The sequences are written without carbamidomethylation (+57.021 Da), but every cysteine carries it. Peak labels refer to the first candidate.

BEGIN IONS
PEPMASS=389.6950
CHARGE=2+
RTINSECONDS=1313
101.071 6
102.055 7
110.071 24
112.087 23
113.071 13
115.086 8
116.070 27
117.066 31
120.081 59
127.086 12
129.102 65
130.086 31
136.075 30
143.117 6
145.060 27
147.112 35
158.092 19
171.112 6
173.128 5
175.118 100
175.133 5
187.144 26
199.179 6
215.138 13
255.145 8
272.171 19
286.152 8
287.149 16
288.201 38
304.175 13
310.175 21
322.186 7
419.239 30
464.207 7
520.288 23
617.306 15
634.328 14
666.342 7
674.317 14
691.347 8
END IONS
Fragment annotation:
y1	116.07
y2	272.17
y3	419.24
y4	520.29
y5	634.33
y6	691.35
b2	145.06
y2-NH3	255.15
y5-NH3	617.31
y6-NH3	674.32
a2	117.07
imm. R-NH3	112.09
imm. F	120.08
Assignment: SGNTFRP [almost certain, 99%]
Chemical formula: C33H51N11O11 | Intensity explained: 36% | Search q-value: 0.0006 | Precursor neutral mass: 777.375 Da | Order not fixed by the main ion series: none

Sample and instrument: Organisms in this study: Mycobacterium tuberculosis and Homo sapiens. The peptides result from digestion with trypsin. How were the spectra acquired? On Q Exactive, using HCD.